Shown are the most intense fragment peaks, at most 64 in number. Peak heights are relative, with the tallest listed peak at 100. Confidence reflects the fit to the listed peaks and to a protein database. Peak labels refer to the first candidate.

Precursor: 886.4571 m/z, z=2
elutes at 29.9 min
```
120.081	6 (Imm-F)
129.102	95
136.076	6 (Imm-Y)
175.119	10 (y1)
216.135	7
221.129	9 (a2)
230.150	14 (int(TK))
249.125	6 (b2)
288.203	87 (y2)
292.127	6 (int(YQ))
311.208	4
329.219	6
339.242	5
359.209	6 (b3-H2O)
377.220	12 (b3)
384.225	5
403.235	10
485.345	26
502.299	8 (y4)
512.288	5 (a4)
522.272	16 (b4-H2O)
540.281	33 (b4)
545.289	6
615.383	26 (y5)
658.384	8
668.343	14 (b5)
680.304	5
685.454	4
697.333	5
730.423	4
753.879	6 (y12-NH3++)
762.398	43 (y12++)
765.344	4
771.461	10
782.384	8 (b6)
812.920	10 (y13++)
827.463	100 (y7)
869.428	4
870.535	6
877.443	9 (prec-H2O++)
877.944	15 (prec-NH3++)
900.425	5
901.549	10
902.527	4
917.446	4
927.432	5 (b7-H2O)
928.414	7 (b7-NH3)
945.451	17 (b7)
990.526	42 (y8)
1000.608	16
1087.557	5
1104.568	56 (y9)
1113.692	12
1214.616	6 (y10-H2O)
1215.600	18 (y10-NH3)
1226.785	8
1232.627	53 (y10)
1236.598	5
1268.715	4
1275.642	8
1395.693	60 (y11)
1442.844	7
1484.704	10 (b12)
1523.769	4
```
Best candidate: FTKYQNYPDIVDLR
Est. probability: 0.99
Runners-up: none
Mods: none
Formula: C82H122N20O24
Calculated monoisotopic mass: 1770.8941 Da
Precursor error: +3.1 ppm
Bond coverage: 11 of 13
Protein match: Butyryl-CoA dehydrogenase (Celly_2543, F0RIL6)
Measured neutral mass: 1770.900 Da
Residues whose order the peaks leave open: P8-D9, V11-D12

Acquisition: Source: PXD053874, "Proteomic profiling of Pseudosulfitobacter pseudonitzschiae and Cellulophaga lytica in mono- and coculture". The study's record names Cellulophaga lytica and Pseudosulfitobacter pseudonitzschiae. Recorded for this sample: material: cells from agar colonies; medium: RMAR agar (1.2% agar). The digesting enzyme was trypsin. Instrument = Orbitrap Exploris 480; fragmentation = HCD.